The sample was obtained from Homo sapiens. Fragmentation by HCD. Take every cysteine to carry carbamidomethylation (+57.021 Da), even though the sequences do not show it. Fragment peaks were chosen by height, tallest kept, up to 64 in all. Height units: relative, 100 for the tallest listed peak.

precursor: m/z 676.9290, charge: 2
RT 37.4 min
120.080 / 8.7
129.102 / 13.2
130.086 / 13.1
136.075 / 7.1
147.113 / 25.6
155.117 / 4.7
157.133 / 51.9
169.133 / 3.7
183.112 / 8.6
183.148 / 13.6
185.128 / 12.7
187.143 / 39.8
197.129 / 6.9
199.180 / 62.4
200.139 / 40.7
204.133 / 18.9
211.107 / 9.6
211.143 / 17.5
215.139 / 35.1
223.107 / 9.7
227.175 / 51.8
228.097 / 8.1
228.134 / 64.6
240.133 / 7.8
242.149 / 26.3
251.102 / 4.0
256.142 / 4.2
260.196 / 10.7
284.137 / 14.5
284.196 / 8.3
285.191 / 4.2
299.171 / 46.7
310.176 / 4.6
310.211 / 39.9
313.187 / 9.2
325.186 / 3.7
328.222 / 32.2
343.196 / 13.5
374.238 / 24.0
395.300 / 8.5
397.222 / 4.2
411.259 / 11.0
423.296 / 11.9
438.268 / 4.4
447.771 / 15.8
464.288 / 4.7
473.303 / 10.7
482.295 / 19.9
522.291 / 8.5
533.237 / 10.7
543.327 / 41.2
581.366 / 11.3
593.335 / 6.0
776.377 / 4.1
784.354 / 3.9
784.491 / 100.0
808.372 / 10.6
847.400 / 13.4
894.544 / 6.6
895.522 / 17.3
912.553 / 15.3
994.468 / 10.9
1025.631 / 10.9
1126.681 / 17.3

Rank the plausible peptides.
1) ILTLQPTLVAVGK: high

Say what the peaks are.
784.491 y8
228.134 int AVG
199.180 a2
227.175 b2
310.211 b3-H2O
187.143 int LT-CO
215.139 int LT
328.222 b3
242.149 int LQ
147.113 y1
374.238 y4
482.295 int PTLVA
204.133 y2
1126.681 y11
895.522 y9-NH3
447.771 y9-H2O++
912.553 y9
343.196 int TLQ
129.102 y1-H2O
130.086 y1-NH3
423.296 b4-H2O
581.366 int PTLVAV
411.259 int PTLV
1025.631 y10
473.303 y5
284.196 int LVA
197.129 int LT-H2O
894.544 y9-H2O
285.191 y3-H2O
325.186 int TLQ-H2O

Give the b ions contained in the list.
b2 and b3.

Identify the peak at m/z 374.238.
The ion at m/z 374.238 is y4, corresponding to the last 4 residues (AVGK), charge 1+.

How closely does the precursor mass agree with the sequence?
The mass error is -0.3 ppm, as the calculated m/z is 676.9292.

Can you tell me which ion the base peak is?
For m/z 784.491, the assignment is y8: the last 8 residues (PTLVAVGK), charge 1+.